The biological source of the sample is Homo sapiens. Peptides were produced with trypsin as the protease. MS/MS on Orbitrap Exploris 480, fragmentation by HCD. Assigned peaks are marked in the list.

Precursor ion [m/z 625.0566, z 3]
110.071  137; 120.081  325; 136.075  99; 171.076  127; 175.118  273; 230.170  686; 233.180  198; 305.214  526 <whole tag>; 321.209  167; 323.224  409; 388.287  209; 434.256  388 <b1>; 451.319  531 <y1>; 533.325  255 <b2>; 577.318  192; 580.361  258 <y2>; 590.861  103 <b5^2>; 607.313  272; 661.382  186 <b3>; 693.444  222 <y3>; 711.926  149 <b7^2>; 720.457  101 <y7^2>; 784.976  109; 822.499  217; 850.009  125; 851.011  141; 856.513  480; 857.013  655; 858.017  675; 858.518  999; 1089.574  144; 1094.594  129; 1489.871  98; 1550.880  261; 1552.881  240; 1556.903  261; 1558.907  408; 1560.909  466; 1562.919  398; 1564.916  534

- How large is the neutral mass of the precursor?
  The m/z less the proton mass (1.00728), all multiplied by 3, is 1872.148 Da.

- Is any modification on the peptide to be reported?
  Yes. What should be reported: a TMTpro tag on the N-terminus, a TMTpro tag on K5 and a TMTpro tag on K8.

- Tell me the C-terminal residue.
  It is lysine (K).

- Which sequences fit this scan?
  (tmtpro)-EVQSK(tmtpro)IEK(tmtpro) (confidence 0.99)